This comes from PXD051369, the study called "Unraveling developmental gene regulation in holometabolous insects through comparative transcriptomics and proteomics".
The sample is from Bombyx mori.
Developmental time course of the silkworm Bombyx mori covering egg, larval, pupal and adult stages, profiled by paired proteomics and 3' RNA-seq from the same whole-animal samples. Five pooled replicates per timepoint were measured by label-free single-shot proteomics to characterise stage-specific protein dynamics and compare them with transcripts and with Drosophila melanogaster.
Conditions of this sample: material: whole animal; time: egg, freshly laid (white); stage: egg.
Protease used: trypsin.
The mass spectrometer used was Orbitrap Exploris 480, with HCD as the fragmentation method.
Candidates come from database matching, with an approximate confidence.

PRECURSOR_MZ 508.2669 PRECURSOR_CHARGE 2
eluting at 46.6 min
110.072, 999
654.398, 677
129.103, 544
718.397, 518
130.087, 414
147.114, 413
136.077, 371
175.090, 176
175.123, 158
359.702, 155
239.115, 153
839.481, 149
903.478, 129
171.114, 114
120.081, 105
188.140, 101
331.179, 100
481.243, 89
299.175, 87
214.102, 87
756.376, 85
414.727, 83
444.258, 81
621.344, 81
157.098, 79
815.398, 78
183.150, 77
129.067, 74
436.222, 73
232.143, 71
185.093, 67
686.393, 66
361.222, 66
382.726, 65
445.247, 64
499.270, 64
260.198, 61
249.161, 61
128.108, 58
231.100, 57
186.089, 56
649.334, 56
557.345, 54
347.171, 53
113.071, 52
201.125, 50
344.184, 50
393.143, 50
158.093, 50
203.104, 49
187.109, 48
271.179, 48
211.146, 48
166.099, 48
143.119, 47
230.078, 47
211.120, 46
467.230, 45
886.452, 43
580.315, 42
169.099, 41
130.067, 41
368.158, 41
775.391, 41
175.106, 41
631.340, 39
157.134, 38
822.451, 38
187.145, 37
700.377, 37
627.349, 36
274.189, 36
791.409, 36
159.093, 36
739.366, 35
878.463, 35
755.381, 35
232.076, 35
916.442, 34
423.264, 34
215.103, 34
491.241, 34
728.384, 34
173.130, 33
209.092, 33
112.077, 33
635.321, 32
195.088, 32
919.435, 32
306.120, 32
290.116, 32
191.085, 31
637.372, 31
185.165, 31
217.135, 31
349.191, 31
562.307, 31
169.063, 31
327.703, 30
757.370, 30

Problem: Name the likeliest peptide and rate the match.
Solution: HTELVSW[+15.9949]K
Probability: 90%
Not ruled out: -

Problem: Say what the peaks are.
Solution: {"immonium H": 110.072, "y1-18": 129.103, "y1-17": 130.087, "y1": 147.114, "immonium W": 159.093, "a2": 211.120, "b2": 239.115, "y2-18": 331.179, "int TEL": 344.184, "y2": 349.191, "b3": 368.158, "y3": 436.222, "b4": 481.243, "parent-18^2": 499.270, "b5-18": 562.307, "b5": 580.315, "y5-17": 631.340, "b6-18": 649.334, "y7": 878.463}